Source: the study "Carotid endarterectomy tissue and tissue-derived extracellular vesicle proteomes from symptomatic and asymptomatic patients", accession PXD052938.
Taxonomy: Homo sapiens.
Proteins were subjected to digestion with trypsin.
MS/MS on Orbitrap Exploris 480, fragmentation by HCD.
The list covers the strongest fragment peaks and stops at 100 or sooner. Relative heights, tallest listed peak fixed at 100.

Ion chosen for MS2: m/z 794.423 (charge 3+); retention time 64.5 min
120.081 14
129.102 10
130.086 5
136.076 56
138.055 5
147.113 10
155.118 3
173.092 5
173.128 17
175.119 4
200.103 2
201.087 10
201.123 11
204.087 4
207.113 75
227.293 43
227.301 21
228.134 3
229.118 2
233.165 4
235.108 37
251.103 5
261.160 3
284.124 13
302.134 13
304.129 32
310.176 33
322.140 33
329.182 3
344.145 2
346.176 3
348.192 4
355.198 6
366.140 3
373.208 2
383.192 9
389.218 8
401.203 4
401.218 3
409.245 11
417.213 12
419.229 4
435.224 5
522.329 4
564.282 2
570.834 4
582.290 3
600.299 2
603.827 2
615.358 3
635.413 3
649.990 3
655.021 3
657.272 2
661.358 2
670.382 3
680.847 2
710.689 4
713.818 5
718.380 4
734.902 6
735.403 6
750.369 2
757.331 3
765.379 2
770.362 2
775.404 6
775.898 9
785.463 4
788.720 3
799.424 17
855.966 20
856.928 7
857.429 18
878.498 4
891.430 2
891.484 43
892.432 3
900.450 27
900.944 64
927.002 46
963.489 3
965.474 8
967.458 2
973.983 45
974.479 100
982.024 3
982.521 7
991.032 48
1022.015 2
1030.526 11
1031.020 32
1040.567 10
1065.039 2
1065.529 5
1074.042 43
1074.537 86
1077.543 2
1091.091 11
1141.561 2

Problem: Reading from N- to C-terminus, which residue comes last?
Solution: Arginine, written R.

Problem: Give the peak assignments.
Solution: 173.092 -> a2, 175.119 -> y1, 201.087 -> b2, 284.124 -> b3-H2O, 302.134 -> b3, 329.182 -> int(TVQ), 373.208 -> a4, 383.192 -> b4-H2O, 401.203 -> b4, 570.834 -> y11++, 582.290 -> b6-H2O, 600.299 -> b6, 615.358 -> y6, 670.382 -> y13++, 734.902 -> y14++, 735.403 -> y14++ M+1, 785.463 -> y8, 799.424 -> y15++, 855.966 -> y16++, 891.484 -> y17++, 927.002 -> y18++, 982.024 -> y19-H2O++, 982.521 -> y19-NH3++, 991.032 -> y19++, 1040.567 -> y20++, 1091.091 -> y21++

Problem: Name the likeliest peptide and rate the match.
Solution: AETVQAALEEAQRAQGIAQGAIR
Reliability: 99%
Probably co-isolated: AYSLFSYNTQGRDNELLVYK (3+), giving 147.113 -> y1, 235.108 -> b2, 310.176 -> y2, 322.140 -> b3, 409.245 -> y3, 435.224 -> b4, 522.329 -> y4, 635.413 -> y5, 878.498 -> y7